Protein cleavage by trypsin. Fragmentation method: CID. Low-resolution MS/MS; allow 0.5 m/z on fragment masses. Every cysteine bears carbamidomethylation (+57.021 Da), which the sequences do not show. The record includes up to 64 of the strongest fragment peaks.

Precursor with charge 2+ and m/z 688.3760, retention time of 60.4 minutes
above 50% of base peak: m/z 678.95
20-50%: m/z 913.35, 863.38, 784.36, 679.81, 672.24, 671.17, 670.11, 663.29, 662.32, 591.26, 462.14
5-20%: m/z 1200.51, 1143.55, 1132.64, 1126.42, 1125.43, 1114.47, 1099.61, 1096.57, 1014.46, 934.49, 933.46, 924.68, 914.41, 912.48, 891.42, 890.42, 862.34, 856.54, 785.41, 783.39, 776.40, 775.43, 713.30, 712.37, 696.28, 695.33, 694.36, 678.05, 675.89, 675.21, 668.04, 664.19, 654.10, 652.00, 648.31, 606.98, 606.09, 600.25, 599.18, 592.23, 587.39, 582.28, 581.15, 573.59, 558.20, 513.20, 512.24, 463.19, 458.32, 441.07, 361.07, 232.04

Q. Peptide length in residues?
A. It has 12 residues.

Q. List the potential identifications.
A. FENEALTITLPK, probability 0.90; else MKRVFNHTVSR picked at isotope +1, probability 0.05
Another sequence also explains some of the peaks.

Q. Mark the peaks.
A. y4 = 458.32; y8 = 856.54; y10 +NE = 1099.61; b5 = 591.26; b10 = 1132.64; b10-H2O = 1114.47; a8 = 890.42; precursor-H2O^2+ = 678.95

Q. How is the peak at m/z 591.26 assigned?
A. m/z 591.26 is labelled b5, which refers to the first 5 residues (FENEA), charge 1+.

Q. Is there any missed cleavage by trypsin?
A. The peptide contains none.

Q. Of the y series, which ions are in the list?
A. y4, y8 and y10.